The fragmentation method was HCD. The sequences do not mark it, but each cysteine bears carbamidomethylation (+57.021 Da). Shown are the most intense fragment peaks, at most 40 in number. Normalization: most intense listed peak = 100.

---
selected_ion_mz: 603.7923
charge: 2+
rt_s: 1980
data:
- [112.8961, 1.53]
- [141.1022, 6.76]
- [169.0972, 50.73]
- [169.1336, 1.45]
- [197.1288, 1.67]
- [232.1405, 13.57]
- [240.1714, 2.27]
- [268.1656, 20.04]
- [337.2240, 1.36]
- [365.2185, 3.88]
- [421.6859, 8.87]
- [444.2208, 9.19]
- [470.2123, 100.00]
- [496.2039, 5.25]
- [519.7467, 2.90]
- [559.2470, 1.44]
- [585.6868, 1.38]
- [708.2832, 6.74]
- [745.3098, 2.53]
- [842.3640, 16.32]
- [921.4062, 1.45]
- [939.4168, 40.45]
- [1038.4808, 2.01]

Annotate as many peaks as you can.
232.1405 is y2, 444.2208 is y4, 559.2470 is y5, 745.3098 is y7, 842.3640 is y8, 421.6859 is y8^2+, 939.4168 is y9, 470.2123 is y9^2+, 1038.4808 is y10, 519.7467 is y10^2+, 169.0972 is b2, 268.1656 is b3, 365.2185 is b4, 921.4062 is y9-18, 141.1022 is a2, 240.1714 is a3, 337.2240 is a4, 169.1336 is int. VP-28, 197.1288 is int. VP, 496.2039 is int. PPGED

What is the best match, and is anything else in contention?
PAVPPGEDPDGR [confident]

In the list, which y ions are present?
y2, y4, y5, y7, y8, y9 and y10.

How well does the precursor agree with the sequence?
The calculated value is m/z 603.7911, and the resulting error is +2.0 ppm.

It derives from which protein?
Valine--tRNA ligase (VARS1, P26640), residues 741 to 752.

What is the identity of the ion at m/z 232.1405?
The annotation at m/z 232.1405 is y2, which stands for the last 2 residues (GR), charge 1+.